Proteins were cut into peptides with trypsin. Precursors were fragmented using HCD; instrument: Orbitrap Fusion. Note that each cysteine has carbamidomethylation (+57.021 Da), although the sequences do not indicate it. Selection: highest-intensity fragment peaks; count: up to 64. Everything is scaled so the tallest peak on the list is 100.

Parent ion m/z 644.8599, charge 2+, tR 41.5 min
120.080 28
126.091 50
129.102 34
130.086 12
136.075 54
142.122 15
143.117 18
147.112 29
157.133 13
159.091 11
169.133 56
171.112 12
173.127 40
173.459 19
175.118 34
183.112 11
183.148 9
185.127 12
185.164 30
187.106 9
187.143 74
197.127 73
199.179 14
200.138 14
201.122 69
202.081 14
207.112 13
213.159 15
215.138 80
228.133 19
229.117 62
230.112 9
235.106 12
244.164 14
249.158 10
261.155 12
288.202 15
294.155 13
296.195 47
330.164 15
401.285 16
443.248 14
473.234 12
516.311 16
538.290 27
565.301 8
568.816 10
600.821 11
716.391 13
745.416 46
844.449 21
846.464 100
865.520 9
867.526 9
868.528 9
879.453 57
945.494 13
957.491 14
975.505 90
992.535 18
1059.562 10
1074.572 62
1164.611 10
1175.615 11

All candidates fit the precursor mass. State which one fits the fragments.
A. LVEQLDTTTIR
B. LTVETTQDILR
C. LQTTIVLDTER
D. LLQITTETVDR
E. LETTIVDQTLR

B, namely LTVETTQDILR. b and y ions that find a matching peak: 4 for A, 11 for B, 2 for C, 2 for D and 3 for E.

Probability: 0.99
Explained peaks: 173.127 int(TV-CO), 175.118 y1, 183.112 int(TV-H2O), 187.143 a2, 197.127 b2-H2O, 201.122 int(TV), 215.138 b2, 229.117 int(VE), 230.112 int(TQ), 288.202 y2, 296.195 b3-H2O, 330.164 int(TVE), 401.285 y3, 443.248 b4, 516.311 y4, 745.416 y6, 846.464 y7, 957.491 y8-H2O, 975.505 y8, 1074.572 y9, 1175.615 y10